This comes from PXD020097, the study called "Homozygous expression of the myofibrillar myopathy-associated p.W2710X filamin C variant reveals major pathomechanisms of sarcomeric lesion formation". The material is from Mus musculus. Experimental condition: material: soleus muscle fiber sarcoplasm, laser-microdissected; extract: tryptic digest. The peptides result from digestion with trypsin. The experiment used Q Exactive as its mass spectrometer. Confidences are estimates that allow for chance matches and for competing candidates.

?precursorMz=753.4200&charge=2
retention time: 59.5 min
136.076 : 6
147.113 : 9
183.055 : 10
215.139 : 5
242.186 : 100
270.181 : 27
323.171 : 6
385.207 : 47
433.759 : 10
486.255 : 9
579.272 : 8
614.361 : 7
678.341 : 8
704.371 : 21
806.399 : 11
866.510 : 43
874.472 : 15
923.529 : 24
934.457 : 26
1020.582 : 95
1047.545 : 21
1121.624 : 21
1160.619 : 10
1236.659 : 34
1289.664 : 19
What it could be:
- [Carbamidomethyl]-VLDTPGPPQNLAVK | less likely
Precursor neutral mass: 1504.825 Da
Peak labels:
147.11	y1
242.19	a2
270.18	b2
323.17	PPQ internal
385.21	b3
433.76	y8^2
486.26	b4
866.51	y8
923.53	y9
1020.58	y10
1121.62	y11
1236.66	y12